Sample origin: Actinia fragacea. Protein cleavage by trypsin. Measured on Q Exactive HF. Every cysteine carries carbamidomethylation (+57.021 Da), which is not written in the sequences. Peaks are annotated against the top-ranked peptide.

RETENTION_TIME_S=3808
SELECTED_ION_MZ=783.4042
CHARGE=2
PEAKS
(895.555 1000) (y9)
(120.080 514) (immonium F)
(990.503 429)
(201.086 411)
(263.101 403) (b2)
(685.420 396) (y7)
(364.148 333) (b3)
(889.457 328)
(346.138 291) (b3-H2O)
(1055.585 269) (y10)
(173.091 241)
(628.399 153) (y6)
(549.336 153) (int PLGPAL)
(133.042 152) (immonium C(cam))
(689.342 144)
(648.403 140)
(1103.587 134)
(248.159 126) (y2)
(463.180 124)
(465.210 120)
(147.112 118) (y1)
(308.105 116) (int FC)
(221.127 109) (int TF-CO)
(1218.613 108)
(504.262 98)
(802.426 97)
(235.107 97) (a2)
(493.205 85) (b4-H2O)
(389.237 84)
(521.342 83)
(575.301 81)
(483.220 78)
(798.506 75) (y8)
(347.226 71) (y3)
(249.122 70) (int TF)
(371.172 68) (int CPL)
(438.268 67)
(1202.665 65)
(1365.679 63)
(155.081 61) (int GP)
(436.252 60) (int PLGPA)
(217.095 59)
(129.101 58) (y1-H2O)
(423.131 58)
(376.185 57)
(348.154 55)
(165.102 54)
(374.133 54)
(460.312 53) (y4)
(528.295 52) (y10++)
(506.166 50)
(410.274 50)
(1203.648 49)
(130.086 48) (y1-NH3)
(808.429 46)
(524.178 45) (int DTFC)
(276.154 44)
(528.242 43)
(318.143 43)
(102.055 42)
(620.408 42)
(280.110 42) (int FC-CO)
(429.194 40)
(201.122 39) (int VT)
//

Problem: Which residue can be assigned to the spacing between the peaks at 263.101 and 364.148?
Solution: Here the gap is 101.047, a match for threonine (T) with its residue mass of 101.048.

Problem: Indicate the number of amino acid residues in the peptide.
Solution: Residues: 14.

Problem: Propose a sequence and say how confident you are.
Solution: FDTFCPLGPALVTK, almost certain

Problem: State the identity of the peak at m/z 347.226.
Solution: mz=347.226; ion=y3; description=the last 3 residues (VTK), charge 1+

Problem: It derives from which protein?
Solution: Fumarylacetoacetate hydrolase domain-containing protein 2-like (LOC116302201, A0A6P8IKK9, Actinia tenebrosa), residues 183 to 196.

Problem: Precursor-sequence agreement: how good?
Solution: Error -1.3 ppm vs. calculated m/z 783.4053.

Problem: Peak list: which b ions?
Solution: b2 and b3.